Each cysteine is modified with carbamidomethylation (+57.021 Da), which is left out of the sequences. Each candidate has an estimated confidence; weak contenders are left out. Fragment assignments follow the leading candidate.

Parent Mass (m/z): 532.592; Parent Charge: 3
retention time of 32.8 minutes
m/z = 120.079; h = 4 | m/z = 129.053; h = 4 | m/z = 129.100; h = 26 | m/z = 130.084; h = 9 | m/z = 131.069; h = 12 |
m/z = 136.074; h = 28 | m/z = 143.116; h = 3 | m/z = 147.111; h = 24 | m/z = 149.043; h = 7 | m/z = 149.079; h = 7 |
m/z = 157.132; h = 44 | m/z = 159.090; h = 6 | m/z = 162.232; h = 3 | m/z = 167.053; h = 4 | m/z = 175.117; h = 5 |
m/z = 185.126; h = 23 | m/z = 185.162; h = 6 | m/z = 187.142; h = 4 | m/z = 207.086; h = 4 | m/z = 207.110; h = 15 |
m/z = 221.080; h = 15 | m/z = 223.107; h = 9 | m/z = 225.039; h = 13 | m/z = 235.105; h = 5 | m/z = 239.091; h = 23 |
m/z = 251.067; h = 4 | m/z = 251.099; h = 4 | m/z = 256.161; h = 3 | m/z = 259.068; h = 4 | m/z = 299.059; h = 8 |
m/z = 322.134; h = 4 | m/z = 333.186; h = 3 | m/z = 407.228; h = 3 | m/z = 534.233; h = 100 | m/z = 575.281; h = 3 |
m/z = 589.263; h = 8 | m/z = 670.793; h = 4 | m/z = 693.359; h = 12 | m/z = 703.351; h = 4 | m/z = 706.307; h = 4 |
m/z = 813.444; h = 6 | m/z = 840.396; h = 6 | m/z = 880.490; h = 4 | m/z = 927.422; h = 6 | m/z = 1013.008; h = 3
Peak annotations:
m/z 147.111: y1
m/z 333.186: y2
m/z 575.281: y4
m/z 840.396: y6
m/z 927.422: y7
m/z 589.263: y9(2+)
m/z 670.793: y10(2+)
m/z 706.307: y11(2+)
m/z 185.126: b2
m/z 256.161: b3
m/z 129.100: y1-H2O
m/z 130.084: y1-NH3
m/z 157.132: a2
m/z 322.134: int. AYS
m/z 136.074: imm Y
m/z 159.090: imm W
Interpretation: ALAYSYSHQQNWK, probability 99%
Chemical formula: C73H102N20O21
Share of listed intensity explained: 41%
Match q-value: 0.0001

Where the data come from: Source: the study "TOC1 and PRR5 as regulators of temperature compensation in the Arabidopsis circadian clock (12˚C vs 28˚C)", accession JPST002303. Species: Arabidopsis thaliana. The sample was digested using trypsin. For these measurements the instrument was Orbitrap Exploris 480 and fragmentation was done by HCD.